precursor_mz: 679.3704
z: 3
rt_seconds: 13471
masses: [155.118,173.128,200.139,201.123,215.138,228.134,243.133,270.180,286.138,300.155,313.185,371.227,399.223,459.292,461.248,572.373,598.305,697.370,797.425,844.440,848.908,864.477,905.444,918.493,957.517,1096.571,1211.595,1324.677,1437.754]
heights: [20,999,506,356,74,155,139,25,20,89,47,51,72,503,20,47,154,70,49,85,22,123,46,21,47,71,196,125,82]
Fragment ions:
m/z 459.29: y4
m/z 572.37: y5 +I
m/z 864.48: y7 +YE
m/z 1096.57: y9 +TM
m/z 1211.60: y10 +D
m/z 1324.68: y11 +L
m/z 1437.75: y12 +L
m/z 797.43: y14^2+ +GV
m/z 918.49: y16^2+ +LE
m/z 201.12: b2 +SI
m/z 173.13: a2
m/z 215.14: LE-CO internal
m/z 243.13: LE internal
m/z 270.18: GVL internal
m/z 286.14: EGV internal
m/z 300.16: LEG internal
m/z 313.19: PSK internal
m/z 399.22: LEGV internal
Top hit: SILEGVLLDTMYEIPSKK (high, 99%)
Calculated monoisotopic mass: 2035.0911 Da
Matched intensity: 72%
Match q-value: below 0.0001
Source protein: ATP-dependent Clp protease ATP-binding subunit ClpX (clpX, Q88KI9)
Location: 390-407
Observed mass: 2035.089 Da
Stretches of unproven order: S1-I2, L3-E4, G5-V6, T10-M11, Y12-E13, P15-K18
Probable co-eluting peptide: NILGSGFDFELFVHTGAGR [z=3] - b2 228.13, y5 461.25, y6 598.31, y7 697.37, y8 844.44, y9 957.52

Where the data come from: The origin of the sample is Pseudomonas putida KT2440. Recorded for this sample: strain: PaW85 (KT2440 isogenic); material: whole cells; genotype: wild type; medium: M9 glucose + casamino acids; time: mid-log phase. The digest was prepared with trypsin. Spectra were acquired on LTQ Orbitrap XL.